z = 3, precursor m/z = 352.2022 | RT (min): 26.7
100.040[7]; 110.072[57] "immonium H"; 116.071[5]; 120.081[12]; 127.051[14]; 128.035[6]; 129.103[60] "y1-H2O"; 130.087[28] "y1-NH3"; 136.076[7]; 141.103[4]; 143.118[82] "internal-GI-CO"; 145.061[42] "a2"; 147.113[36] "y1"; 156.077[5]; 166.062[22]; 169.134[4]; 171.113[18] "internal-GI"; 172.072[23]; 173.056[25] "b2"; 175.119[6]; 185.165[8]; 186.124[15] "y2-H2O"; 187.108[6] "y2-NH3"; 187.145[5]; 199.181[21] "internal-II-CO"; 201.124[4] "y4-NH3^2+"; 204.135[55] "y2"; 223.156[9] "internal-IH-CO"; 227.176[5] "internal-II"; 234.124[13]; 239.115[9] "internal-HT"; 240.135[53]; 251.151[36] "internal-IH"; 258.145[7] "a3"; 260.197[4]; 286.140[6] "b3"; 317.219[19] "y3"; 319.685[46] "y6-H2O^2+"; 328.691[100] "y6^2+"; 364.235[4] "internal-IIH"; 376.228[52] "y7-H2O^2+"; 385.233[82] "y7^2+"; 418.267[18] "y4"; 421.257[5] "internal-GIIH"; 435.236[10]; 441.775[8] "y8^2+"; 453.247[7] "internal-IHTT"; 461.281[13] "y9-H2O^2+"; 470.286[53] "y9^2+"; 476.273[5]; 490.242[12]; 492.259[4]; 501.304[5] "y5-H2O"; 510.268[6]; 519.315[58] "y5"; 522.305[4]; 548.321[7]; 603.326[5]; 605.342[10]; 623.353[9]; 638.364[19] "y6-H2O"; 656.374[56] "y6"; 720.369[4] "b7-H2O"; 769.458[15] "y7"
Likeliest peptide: N(+0.98)GIIHTTIGK (99%)
Mods: deamidation on N1 | Formula: C46H79N13O15 | Intensity explained: 80% | Bonds covered: 9 of 9 | Measured neutral mass: 1053.585 Da | Stretches of unproven order: none

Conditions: The proteins were cleaved with trypsin. The mass spectrometer used was Orbitrap Exploris 480, with HCD as the fragmentation method.